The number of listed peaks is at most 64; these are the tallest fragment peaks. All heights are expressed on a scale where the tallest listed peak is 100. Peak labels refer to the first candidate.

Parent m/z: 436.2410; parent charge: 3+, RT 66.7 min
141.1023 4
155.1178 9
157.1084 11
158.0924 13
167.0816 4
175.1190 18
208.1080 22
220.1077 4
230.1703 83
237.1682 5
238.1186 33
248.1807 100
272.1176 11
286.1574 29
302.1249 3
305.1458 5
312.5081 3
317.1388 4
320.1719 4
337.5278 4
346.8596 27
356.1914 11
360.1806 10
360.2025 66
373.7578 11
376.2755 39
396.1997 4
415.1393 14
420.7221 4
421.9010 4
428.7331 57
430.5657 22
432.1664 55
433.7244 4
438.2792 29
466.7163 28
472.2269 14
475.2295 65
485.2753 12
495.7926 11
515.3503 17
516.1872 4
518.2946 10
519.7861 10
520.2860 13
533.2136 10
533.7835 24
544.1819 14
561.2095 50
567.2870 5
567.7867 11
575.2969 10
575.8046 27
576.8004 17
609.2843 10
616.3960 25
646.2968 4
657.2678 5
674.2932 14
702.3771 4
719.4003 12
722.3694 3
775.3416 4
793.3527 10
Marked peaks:
m/z 230.1703: tag ion
m/z 432.1664: b3
m/z 561.2095: b4
m/z 376.2755: y1
m/z 438.2792: y5++
m/z 575.8046: y7++
m/z 616.3960: y3-NH3
m/z 430.5657: parent-NH3+++
m/z 515.3503: y2-NH3
m/z 544.1819: b4-NH3
m/z 415.1393: b3-NH3
m/z 674.2932: b5
m/z 373.7578: y4++
m/z 495.7926: y6++
m/z 533.2136: a4
m/z 657.2678: b5-NH3
m/z 317.1388: b2
m/z 646.2968: a5
m/z 775.3416: b6
Interpretation: RC[+57.0215]DELTRK[+229.1629] (0.99)
Mods: carbamidomethylation on C2 and a TMT 6/10/11-plex tag on K8; Formula: C50[13C]4H96N17[15N]O17S; Calculated mass: 1305.7026 Da; Backbone bonds with an ion: 7 of 7; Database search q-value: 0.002; Taxon: Homo sapiens; Precursor neutral mass: 1305.701 Da

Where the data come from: Origin (species): Homo sapiens. Experimental condition: material: lung tissue; clinical group: never-smoker lung adenocarcinoma without EGFR or ALK alteration; extract: tryptic peptides, high-pH reversed-phase fraction, global proteome; fraction: 17. The digestion used trypsin. Recorded with HCD fragmentation (instrument: Q Exactive).